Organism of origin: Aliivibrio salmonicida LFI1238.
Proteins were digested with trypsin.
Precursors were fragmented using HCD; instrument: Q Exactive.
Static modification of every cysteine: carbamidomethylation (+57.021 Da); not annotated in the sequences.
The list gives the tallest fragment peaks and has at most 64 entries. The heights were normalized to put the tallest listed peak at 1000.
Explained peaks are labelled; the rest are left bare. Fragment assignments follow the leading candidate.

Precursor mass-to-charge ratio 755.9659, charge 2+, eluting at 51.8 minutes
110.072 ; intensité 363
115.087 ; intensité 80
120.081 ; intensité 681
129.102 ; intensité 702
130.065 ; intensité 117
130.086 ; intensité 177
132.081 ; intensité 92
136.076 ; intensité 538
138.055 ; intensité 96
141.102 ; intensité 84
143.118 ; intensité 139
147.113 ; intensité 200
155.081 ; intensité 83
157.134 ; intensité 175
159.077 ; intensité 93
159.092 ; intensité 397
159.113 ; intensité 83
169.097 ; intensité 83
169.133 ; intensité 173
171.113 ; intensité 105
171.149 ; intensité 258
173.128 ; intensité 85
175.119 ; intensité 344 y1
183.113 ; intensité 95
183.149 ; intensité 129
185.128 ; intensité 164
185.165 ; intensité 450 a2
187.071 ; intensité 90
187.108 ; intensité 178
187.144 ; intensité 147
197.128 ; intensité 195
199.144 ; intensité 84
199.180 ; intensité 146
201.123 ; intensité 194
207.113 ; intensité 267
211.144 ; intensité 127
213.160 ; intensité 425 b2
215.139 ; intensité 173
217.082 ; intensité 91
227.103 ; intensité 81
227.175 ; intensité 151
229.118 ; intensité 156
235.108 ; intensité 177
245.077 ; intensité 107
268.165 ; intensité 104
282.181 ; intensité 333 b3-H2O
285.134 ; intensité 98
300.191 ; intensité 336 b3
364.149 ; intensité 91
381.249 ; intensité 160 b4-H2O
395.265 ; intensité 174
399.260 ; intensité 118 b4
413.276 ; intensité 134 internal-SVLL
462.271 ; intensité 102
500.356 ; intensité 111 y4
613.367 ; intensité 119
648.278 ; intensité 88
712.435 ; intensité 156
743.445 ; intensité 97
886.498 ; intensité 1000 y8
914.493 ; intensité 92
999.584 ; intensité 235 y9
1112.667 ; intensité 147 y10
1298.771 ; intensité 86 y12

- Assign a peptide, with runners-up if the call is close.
  1. IVSVLLPSSDVLLR - 99%

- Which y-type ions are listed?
  y1, y4, y8, y9, y10 and y12.

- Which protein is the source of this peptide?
  Type II secretion system protein L (epsL, B6ENW3), residues 44 to 57.